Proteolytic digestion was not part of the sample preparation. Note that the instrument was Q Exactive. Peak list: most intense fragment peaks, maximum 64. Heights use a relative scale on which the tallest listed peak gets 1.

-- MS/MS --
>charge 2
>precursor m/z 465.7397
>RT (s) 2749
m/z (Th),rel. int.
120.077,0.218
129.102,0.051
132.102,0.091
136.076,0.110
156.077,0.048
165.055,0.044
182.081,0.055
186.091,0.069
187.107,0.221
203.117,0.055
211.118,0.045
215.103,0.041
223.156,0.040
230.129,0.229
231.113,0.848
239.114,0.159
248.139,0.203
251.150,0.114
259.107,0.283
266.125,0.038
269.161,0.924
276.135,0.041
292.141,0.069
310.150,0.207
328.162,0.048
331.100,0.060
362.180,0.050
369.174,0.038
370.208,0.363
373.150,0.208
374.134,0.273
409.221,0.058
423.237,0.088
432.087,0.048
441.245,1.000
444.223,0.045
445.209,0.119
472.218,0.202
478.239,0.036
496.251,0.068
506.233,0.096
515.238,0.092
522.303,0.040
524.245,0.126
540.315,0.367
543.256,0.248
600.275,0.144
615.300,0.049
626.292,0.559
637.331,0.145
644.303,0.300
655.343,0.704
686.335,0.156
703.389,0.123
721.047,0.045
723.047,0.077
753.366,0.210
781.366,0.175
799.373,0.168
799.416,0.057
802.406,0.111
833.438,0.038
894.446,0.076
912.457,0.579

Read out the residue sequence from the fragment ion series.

Precursor at m/z 465.7397 and 2+, hence neutral mass 929.465 Da.

y ladder (C-terminus first), start = water + proton (19.018):
y1 132.102: +113.084 = L/I
y2 269.161: +137.059 = H
y3 370.208: +101.047 = T
y4 441.245: +71.037 = A
y5 540.315: +99.070 = V
y6 655.343: +115.028 = D
y7 802.406: +147.063 = F
Last y -> MH+ (whole peptide): 128.07 = Q

b series (read from the N-terminus; start 1.007, a proton):
b2 276.135: +275.128 = a mass that would fit F + Q, or K + M(+15.99)
b? 799.373: +523.238 = an open gap
Remainder from the last b ion to MH+ minus water: 113.09 = L/I

The matching sequence is QFDVATHL, which has a calculated mass of 929.461 Da. Telling L from I takes more than these masses.

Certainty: 99%
Labelled peaks: y1 (132.10); int. DV-CO (187.11); int. TH-CO (211.12); int. DV (215.10); int. TH (239.11); a2 (248.14); y2-H2O (251.15); b2-NH3 (259.11); y2 (269.16); b2 (276.14); int. ATH-H2O (292.14); int. ATH (310.15); y3 (370.21); b3-H2O (373.15); b3-NH3 (374.13); int. VATH (409.22); y4-H2O (423.24); y4 (441.25); b4-H2O (472.22); y5-H2O (522.30); y5 (540.32); b5-H2O (543.26); y6-H2O (637.33); b6-H2O (644.30); y6 (655.34); b7-H2O (781.37); b7 (799.37); y7 (802.41)